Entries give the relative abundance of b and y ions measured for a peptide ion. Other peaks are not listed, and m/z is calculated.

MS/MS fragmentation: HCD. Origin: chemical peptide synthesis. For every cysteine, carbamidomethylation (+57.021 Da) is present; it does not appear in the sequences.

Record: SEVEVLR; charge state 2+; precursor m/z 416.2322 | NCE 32
    (175.119, 49) [y1]
    (217.082, 52) [b2]
    (288.203, 10) [y2]
    (387.271, 33) [y3]
    (516.314, 64) [y4]
    (615.382, 100) [y5]
    (744.425, 5) [y6]

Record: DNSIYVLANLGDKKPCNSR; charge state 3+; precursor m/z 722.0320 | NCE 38
    (175.119, 15) [y1]
    (230.077, 71) [b2]
    (262.151, 5) [y2]
    (317.109, 41) [b3]
    (430.193, 4) [b4]
    (445.237, 7) [y7++]
    (531.261, 5) [y9++]
    (536.225, 3) [y4]
    (587.803, 8) [y10++]
    (633.277, 100) [y5]
    (644.825, 14) [y11++]
    (680.344, 26) [y12++]
    (736.886, 28) [y13++]
    (761.372, 23) [y6]
    (786.420, 13) [y14++]
    (867.951, 17) [y15++]
    (889.467, 31) [y7]
    (924.493, 3) [y16++]
    (968.009, 1) [y17++]
    (1004.494, 6) [y8]
    (1061.516, 31) [y9]
    (1174.600, 8) [y10]
    (1288.643, 8) [y11]
    (1359.680, 5) [y12]
    (1472.764, 1) [y13]

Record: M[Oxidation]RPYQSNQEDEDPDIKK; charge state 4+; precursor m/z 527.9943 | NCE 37
    (147.113, 27) [y1]
    (194.650, 6) [y3++]
    (201.102, 2) [b3++]
    (275.208, 35) [y2]
    (282.634, 4) [b4++]
    (300.689, 54) [y5++]
    (304.144, 23) [b2]
    (346.663, 13) [b5++]
    (358.203, 2) [y6++]
    (388.292, 33) [y3]
    (390.179, 6) [b6++]
    (401.197, 3) [b3]
    (406.195, 2) [y10+++]
    (447.200, 3) [b7++]
    (480.238, 5) [y8++]
    (503.319, 21) [y4]
    (564.260, 65) [b4]
    (575.751, 3) [b9++]
    (600.372, 100) [y5]
    (692.318, 28) [b5]
    (709.326, 4) [y12++]
    (715.398, 17) [y6]
    (773.355, 3) [y13++]
    (779.350, 10) [b6]
    (844.441, 9) [y7]
    (893.393, 5) [b7]
    (959.468, 11) [y8]
    (1088.511, 9) [y9]
    (1216.569, 2) [y10]